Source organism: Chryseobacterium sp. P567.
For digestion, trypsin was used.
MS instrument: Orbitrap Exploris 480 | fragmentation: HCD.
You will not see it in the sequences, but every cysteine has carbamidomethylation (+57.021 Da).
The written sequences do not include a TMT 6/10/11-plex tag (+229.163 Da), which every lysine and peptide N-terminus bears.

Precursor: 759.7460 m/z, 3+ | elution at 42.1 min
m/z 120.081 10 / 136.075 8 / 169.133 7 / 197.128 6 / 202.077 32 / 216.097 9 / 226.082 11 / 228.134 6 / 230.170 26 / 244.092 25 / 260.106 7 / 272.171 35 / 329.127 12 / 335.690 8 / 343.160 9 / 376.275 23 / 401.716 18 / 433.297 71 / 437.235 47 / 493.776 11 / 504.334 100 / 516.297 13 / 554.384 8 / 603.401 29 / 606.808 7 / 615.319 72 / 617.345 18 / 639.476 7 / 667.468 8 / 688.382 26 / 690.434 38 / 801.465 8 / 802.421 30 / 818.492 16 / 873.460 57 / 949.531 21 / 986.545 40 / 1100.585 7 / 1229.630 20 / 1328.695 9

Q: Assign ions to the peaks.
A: {"376.275": "y(1)", "433.297": "y(2)", "504.334": "y(3)", "603.401": "y(4)", "690.434": "y(5)", "818.492": "y(6)", "949.531": "y(7)", "516.297": "b(3)", "617.345": "b(4)", "688.382": "b(5)", "802.421": "b(6)", "873.460": "b(7)", "986.545": "b(8)", "1100.585": "b(9)", "1229.630": "b(10)", "1328.695": "b(11)", "801.465": "y(6)-NH3", "216.097": "internal-QS", "226.082": "internal-NE-H2O", "228.134": "internal-LN", "244.092": "internal-NE", "260.106": "internal-MQ", "343.160": "internal-NEV", "230.170": "tag ion"}

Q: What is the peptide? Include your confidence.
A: NTATANALNEVMQSVAGK, 99%